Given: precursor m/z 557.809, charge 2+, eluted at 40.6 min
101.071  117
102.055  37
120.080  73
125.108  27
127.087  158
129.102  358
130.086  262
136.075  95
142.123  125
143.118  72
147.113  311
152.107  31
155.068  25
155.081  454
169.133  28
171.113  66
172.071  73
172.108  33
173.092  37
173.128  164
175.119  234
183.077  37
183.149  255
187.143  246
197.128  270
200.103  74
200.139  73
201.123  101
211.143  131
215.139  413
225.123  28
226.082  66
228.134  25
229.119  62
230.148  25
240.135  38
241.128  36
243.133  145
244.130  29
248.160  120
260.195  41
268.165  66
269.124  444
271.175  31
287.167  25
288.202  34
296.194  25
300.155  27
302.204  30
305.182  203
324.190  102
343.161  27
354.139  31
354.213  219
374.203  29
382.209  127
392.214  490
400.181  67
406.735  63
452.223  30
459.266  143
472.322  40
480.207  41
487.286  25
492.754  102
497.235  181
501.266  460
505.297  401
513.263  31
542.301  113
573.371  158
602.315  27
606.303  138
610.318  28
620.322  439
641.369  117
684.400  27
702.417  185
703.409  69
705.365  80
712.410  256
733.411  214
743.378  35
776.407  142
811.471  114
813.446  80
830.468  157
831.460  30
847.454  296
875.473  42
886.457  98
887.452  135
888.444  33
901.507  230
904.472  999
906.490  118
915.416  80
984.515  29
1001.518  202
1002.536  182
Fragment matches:
147.113: y(1) +K
248.160: y(2) +T
305.182: y(3) +G
392.214: y(4) +S
505.297: y(5) +L
620.322: y(6) +D
733.411: y(7) +I
847.454: y(8) +N
904.472: y(9) +G
1001.518: y(10) +P
501.266: y(10) 2+
211.143: b(2) +LP
268.165: b(3) +G
382.209: b(4) +N
610.318: b(6) +ID
129.102: y(1)-H2O
130.086: y(1)-NH3
230.148: y(2)-H2O
374.203: y(4)-H2O
487.286: y(5)-H2O
602.315: y(6)-H2O
886.457: y(9)-H2O
887.452: y(9)-NH3
492.754: y(10)-NH3 2+
183.149: a(2)
354.213: a(4)
127.087: int(PG-CO)
155.081: int(PG)
172.071: int(GN)
173.128: int(LS-CO)
200.139: int(NI-CO)
201.123: int(LS)
228.134: int(NI)
229.119: int(ID)
269.124: int(PGN)
343.161: int(NID)
400.181: int(GNID)
497.235: int(PGNID)
Likeliest peptide: LPGNIDLSGTK
Assignment confidence: 99%
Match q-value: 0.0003
From protein: Uncharacterized protein (PTTT1_LOCUS19954, A0A8J9SUV6)

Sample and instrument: Species: Phaeodactylum tricornutum. Sample conditions: strain: Pt1 CCMP2561; material: cells; time: 7 days. Digestion enzyme: trypsin. Which instrument and fragmentation? Q Exactive HF and HCD.